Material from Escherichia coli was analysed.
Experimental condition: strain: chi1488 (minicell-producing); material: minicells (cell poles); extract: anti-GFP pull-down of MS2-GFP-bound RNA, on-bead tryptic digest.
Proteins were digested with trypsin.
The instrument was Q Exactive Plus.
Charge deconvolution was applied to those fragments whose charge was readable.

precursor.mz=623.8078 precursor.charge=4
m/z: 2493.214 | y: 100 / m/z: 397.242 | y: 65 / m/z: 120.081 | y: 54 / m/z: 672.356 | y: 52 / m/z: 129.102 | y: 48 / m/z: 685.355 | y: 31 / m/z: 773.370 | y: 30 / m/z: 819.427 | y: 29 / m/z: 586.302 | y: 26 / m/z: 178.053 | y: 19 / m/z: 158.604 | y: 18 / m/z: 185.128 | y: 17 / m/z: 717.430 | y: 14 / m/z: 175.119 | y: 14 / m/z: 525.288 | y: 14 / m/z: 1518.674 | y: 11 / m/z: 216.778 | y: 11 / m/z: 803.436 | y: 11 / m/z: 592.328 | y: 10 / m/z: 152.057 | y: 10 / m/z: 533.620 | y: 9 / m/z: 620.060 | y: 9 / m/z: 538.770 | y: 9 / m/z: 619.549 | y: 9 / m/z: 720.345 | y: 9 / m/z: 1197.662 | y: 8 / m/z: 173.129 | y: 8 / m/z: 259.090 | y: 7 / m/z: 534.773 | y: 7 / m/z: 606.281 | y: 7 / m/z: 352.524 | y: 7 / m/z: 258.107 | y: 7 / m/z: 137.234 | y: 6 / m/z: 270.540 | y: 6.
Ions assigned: 175.12 is y1 | 525.29 is y4 | 672.36 is y5 | 819.43 is y6 | 685.36 is b7 | 592.33 is b12^2 | 773.37 is b15^2 | 619.55 is p-NH3^4 | 258.11 is int. DAA | 120.08 is Imm-F
Best candidate: RAASEAVKDAALSC[Carbamidomethyl]DQFFVNHR, probable, 90%
Modified residues: carbamidomethylation on C14
Calculated mass: 2491.2026 Da
Error: -0.2 ppm
Bond coverage: 7 of 21
Protein: Small ribosomal subunit protein uS2 (rpsB, P0A7V2)
Position in protein: 74-95
Organism: Escherichia coli
Measured neutral mass: 2491.202 Da
Order not shown by the fragments: R1-V7, K8-L12, S13-D15, V19-H21